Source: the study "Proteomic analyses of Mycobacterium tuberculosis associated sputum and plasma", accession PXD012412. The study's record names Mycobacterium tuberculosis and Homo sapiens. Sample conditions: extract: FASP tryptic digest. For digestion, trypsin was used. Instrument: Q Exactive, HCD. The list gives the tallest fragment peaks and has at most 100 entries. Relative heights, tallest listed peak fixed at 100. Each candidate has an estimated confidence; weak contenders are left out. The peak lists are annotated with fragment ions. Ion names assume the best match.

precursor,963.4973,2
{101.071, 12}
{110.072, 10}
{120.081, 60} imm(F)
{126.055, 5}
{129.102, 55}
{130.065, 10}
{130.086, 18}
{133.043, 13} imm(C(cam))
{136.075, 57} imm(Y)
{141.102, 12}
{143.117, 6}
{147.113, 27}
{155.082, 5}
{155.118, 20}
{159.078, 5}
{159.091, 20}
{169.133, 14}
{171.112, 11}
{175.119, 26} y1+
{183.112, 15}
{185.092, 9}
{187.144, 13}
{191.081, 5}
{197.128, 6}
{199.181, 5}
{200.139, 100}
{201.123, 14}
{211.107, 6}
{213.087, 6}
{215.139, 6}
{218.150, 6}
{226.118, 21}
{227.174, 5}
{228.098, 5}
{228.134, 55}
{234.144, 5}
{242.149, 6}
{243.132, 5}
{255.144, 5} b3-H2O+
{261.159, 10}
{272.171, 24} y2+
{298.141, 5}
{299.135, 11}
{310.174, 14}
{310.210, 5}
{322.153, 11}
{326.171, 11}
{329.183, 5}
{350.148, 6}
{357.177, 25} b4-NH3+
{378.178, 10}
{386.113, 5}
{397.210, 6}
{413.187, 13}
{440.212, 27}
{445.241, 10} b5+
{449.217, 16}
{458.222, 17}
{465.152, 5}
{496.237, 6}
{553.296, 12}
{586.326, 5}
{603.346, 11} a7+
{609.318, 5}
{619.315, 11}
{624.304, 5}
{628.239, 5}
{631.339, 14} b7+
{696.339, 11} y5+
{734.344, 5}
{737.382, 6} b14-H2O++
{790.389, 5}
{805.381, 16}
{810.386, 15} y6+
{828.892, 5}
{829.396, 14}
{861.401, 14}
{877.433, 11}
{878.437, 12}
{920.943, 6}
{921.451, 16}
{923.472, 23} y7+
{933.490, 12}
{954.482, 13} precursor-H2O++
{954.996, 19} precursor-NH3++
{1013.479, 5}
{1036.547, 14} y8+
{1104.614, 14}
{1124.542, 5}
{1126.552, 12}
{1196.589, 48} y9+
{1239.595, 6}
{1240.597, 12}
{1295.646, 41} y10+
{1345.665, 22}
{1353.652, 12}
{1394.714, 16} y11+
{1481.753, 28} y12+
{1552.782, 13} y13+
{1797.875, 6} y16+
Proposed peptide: KSGTASVVC(+57.02)LLNNFYPR [very strong]
Calculated monoisotopic mass: 1924.9829 Da; Error: -1.5 ppm; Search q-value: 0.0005; Peptide ends: one end was not made by the enzyme; Residues whose order the peaks leave open: S2-T4, N13-Y15